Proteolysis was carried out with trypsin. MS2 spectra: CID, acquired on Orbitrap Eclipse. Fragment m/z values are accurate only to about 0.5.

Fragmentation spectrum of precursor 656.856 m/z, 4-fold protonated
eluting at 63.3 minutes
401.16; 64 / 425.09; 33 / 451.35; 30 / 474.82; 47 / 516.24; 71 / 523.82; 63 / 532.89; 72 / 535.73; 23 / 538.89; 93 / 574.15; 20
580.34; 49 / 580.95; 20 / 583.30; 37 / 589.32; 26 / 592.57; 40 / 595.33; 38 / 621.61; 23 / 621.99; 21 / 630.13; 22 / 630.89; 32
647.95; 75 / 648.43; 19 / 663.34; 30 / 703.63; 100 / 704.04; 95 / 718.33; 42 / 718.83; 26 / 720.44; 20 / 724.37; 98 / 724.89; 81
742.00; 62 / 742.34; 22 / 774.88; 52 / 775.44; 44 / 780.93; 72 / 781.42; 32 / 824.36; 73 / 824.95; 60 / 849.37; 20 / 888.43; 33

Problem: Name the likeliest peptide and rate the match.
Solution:
  [TMTpro]-VSTAGEQSLEELQK[TMTpro]DPER, 99%

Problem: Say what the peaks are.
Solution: y3 at 401.16, y4 at 516.24, b9^2 at 589.32, b4 at 663.34, b11^2 at 718.33, b5 at 720.44, y9^2 at 724.37, b12^2 at 774.88, y10^2 at 780.93, y11^2 at 824.36, b6 at 849.37, y12^2 at 888.43

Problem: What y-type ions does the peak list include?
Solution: y3, y4, y9, y10, y11 and y12.

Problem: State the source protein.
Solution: Flavin-dependent thymidylate synthase (thyX, A0A291QGQ0), residues 37 to 54.

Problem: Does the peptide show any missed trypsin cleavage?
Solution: 1, namely after K14.

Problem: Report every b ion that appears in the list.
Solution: b4, b5, b6, b9, b11 and b12.